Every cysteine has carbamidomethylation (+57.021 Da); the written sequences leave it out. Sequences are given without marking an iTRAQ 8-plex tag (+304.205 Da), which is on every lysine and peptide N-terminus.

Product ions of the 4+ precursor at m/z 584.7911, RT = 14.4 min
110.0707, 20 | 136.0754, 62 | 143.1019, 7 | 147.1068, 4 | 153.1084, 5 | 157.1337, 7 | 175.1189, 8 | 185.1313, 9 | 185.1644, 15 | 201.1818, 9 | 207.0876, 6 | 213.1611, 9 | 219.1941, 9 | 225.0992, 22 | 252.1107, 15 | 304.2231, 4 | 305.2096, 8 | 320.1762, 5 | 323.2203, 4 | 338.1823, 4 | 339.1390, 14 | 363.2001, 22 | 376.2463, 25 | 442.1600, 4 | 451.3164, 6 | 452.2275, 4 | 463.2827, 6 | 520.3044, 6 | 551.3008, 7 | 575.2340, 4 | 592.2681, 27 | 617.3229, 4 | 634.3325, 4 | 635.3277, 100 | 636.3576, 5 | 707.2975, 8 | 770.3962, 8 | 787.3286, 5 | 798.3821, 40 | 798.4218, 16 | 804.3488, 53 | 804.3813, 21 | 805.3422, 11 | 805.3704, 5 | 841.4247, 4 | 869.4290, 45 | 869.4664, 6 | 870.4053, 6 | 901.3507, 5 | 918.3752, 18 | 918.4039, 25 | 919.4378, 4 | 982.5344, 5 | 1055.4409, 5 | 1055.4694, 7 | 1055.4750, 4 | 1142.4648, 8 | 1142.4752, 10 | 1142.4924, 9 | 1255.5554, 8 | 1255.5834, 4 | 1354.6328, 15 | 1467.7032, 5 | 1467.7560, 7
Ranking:
- ASGDYAIVISHNPDNDTSR | confident, 99%
Share of listed intensity explained: 73%
Bonds covered: 16 of 18
Order not fixed by the main ion series: N15-D16, T17-S18
Explained peaks:
b4 635.33
imm(Y) 136.08
y7 804.35
b6 869.43
b5 798.38
y5 592.27
y8 918.40
b1 376.25
internal SH 225.10
y3 363.20
imm(H) 110.07
internal IV-28 185.16
y12 1354.63
internal HN 252.11
internal SHN 339.14
y10 1142.48
internal IV 213.16
y1 175.12
a5 770.40
cleaved tag 305.21
y6 707.30
y11 1255.56
b2 463.28
internal SH-18 207.09
b3 520.30
y8-17 901.35
y13 1467.70
y9 1055.44
y7-17 787.33
b4-18 617.32
y5-17 575.23
internal ISHN 452.23
internal ISH 338.18

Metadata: In terms of species, the sample is from Arachis hypogaea. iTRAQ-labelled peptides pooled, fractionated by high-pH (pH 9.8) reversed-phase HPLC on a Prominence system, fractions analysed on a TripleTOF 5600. Recorded for this sample: run type: fraction series; material: shell; extract: high-pH reversed-phase peptide fraction; itraq channels: mixed treatment conditions. The protease here was trypsin. MS used: TripleTOF 5600.